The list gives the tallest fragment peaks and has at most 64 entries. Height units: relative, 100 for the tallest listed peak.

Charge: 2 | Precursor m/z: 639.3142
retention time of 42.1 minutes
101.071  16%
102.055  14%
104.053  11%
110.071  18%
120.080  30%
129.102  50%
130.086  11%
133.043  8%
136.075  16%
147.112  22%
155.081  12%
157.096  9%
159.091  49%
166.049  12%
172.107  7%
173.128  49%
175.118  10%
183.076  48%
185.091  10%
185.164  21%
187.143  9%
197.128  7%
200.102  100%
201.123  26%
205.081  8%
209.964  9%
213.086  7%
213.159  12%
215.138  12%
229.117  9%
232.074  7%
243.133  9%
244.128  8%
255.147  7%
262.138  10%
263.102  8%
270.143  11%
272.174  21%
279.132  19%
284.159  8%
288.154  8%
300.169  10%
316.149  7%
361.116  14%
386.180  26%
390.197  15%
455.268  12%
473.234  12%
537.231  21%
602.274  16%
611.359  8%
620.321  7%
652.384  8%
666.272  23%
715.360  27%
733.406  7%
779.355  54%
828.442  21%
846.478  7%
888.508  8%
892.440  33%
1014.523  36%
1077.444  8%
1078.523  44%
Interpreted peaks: imm Q (101.071), imm E (102.055), imm M (104.053), y1-H2O+ (129.102), y1-NH3+ (130.086), y1+ (147.112), imm W (159.091), a2+ (172.107), b2-NH3+ (183.076), b2+ (200.102), LE-CO internal (215.138), LE internal (243.133), y2-H2O+ (244.128), y2+ (262.138), WL-CO internal (272.174), WL internal (300.169), y3-NH3+ (316.149), b3+ (386.180), y4+ (390.197), y5-CH4SO+ (473.234), y5+ (537.231), y6-CH4SO+ (602.274), y6+ (666.272), y7-CH4SO+ (715.360), y7+ (779.355), y8-CH4SO+ (828.442), y8+ (892.440), y9-CH4SO+ (1014.523), y9+ (1078.523)
Best candidate: AQWLLEM[Oxidation]GADK
ID confidence: 0.99
Modifications: oxidation on M7 | Calculated mass: 1276.6122 Da | Precursor error: +1.3 ppm | Share of listed intensity explained: 63% | Cleavages seen: 8 of 10 | Source protein: Myotrophin-like (LOC116307112, A0A6P8J7P5) | Measured neutral mass: 1276.614 Da | Residues whose order the peaks leave open: A1-Q2, G8-A9

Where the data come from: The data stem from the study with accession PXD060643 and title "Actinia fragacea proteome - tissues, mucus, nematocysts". The sample was prepared from Actinia fragacea. Recorded for this sample: extract: SDT buffer protein extract, trypsin digest. Digest: trypsin. What were the spectra measured on? Q Exactive HF.